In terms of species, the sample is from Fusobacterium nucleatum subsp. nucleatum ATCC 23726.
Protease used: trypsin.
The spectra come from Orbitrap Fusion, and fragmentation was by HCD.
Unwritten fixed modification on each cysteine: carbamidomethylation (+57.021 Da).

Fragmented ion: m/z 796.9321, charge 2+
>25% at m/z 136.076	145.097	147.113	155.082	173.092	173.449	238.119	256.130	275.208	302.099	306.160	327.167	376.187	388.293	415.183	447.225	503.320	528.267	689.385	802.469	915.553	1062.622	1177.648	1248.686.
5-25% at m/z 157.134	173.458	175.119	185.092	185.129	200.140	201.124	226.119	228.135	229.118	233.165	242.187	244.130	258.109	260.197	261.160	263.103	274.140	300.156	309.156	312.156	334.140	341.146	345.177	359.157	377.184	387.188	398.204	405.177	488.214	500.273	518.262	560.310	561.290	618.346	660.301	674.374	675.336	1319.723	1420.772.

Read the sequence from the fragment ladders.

The precursor sits at m/z 796.9321 with charge 2+, so the neutral mass is 1591.850 Da.

y ions in order from the C-terminus, measured from water plus a proton (19.018):
y1 147.113: +128.095 = K
y2 275.208: +128.095 = K
y3 388.293: +113.085 = L/I
y4 503.320: +115.027 = D
y5 618.346: +115.026 = D
y6 689.385: +71.039 = A
y7 802.469: +113.084 = L/I
y8 915.553: +113.084 = L/I
y9 1062.622: +147.069 = F
y10 1177.648: +115.026 = D
y11 1248.686: +71.038 = A
y12 1319.723: +71.037 = A
y13 1420.772: +101.049 = T
The whole peptide (MH+) lies 172.08 above the last y ion, matching a gap that may be A + T (this step gives no order)

With a proton (1.007) as the starting point, the b ladder from the N-terminus reads:
b2 173.092: +172.085 = a gap that may be A + T (this step gives no order)
b3 274.140: +101.048 = T
b4 345.177: +71.037 = A

So far the sequence reads (172.085 Da)TAADFLLADDLKK, with masses in place of the unread parts. Read L as L or I.

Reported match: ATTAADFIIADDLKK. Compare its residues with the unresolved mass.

- AT: calculated 172.085, observed 172.085
Total: 1591.846 Da calculated, 1591.850 Da from the precursor.

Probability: 99%
Peak identities: 145.097: a2, 147.113: y1, 155.082: b2-H2O, 157.134: int IA-CO, 173.092: b2, 185.129: int IA, 201.124: int DL-CO, 226.119: int TAA-H2O, 229.118: int DL, 233.165: int FI-CO, 242.187: int LK, 244.130: int TAA, 256.130: b3-H2O, 258.109: int AAD, 261.160: int FI, 263.103: int DF, 274.140: b3, 275.208: y2, 300.156: int IAD, 302.099: int ADD, 327.167: b4-H2O, 334.140: int ADF, 345.177: b4, 359.157: int TAAD, 376.187: int DFI, 388.293: y3, 398.204: b5-H2O, 405.177: int AADF, 415.183: int IADD, 447.225: int ADFI, 503.320: y4, 618.346: y5, 660.301: b7-H2O, 689.385: y6, 802.469: y7, 915.553: y8, 1062.622: y9, 1177.648: y10, 1248.686: y11, 1319.723: y12, 1420.772: y13